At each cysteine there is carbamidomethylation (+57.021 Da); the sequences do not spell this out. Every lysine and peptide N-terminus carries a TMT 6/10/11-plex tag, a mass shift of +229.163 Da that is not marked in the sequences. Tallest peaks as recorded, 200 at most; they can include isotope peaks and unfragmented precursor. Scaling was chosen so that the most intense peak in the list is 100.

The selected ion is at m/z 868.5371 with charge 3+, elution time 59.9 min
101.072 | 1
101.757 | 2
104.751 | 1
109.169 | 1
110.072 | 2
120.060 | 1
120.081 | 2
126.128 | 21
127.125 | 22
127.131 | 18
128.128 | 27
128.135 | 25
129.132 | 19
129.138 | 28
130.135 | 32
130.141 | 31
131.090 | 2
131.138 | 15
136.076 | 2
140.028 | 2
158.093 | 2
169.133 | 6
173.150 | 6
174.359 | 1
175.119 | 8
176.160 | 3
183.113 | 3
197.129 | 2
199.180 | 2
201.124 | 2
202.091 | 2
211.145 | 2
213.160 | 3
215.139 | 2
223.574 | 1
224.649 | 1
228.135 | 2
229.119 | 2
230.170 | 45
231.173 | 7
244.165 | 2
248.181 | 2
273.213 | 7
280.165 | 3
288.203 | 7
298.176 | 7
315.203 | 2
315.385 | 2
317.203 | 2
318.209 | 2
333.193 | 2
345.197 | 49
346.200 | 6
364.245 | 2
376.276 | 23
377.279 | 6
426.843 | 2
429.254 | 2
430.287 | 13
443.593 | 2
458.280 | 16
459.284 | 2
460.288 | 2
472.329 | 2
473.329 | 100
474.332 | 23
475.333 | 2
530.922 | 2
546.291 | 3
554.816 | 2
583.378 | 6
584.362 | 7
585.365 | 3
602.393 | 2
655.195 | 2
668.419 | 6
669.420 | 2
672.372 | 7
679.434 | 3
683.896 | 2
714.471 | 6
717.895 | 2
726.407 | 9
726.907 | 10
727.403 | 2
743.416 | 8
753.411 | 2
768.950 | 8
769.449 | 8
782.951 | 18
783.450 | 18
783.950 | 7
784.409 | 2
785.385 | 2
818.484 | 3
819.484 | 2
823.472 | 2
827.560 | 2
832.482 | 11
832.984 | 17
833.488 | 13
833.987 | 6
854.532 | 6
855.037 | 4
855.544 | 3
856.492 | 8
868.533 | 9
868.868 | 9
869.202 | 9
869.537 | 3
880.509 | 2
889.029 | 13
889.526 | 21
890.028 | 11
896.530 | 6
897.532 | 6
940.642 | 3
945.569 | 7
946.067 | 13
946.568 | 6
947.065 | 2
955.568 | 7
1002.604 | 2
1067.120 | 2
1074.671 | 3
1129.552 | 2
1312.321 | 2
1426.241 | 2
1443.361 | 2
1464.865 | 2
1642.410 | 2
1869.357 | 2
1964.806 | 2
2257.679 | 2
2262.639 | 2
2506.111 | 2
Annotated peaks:
376.28: y1 +K
473.33: y2 +P
714.47: y4 +LQ
827.56: y5 +L
940.64: y6 +L
854.53: y13 2+
345.20: b1 +D
458.28: b2 +I
668.42: b4 +PL
896.53: b6 +LD
726.41: b11 2+
782.95: b12 2+ +L
832.48: b13 2+ +V
889.03: b14 2+ +L
945.57: b15 2+ +L
583.38: y3-H2O
584.36: y3-NH3
717.90: b11-NH3 2+
823.47: b13-H2O 2+
880.51: b14-NH3 2+
317.20: a1
430.29: a2
868.53: precursor 3+
201.12: int LD-CO
211.15: int IP
213.16: int LV
228.14: int NI
229.12: int LD
101.07: immonium Q
230.17: cleaved tag
126.13: tag reporter
127.13: tag reporter
127.13: tag reporter
128.13: tag reporter
128.14: tag reporter
129.13: tag reporter
129.14: tag reporter
130.14: tag reporter
130.14: tag reporter
131.14: tag reporter
231.17: cleaved tag M+1
346.20: b1 M+1
377.28: y1 M+1
459.28: b2 M+1
474.33: y2 M+1
475.33: y2 M+2
585.37: y3-NH3 M+1
669.42: b4 M+1
726.91: b11 2+ M+1
727.40: b11 2+ M+2
783.45: b12 2+ M+1
783.95: b12 2+ M+2
832.98: b13 2+ M+1
833.49: b13 2+ M+2
833.99: b13 2+ M+3
855.04: y13 2+ M+1
855.54: y13 2+ M+2
868.87: precursor 3+ M+1
869.20: precursor 3+ M+2
869.54: precursor 3+ M+3
889.53: b14 2+ M+1
890.03: b14 2+ M+2
897.53: b6 M+1
946.07: b15 2+ M+1
946.57: b15 2+ M+2
947.07: b15 2+ M+3
Best candidate: DIPLLDRDNIGLVLLLQPK, probability 0.99
Monoisotopic mass: 2602.5828 Da | Precursor mass error: +2.6 ppm | Bond coverage: 11 of 18 | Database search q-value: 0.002 | Protein match: Protein angel homolog 2 (Angel2, Q8K1C0) | Location: 277-295 | Species: Mus musculus | Neutral mass: 2602.589 Da

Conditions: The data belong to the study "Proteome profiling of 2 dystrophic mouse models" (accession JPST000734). In terms of species, the sample is from Mus musculus. Recorded for this sample: strain: C57BL/6 background; material: tibialis anterior muscle; health: mixed: healthy and Duchenne muscular dystrophy models; time: 80 weeks of age; multiplexed genotypes: wild type, mdx, mdx52 (3 mice each); fraction: IEF fraction 36. Digestion enzyme: trypsin. Mass spectrometer: Q Exactive. Fragmentation method: HCD.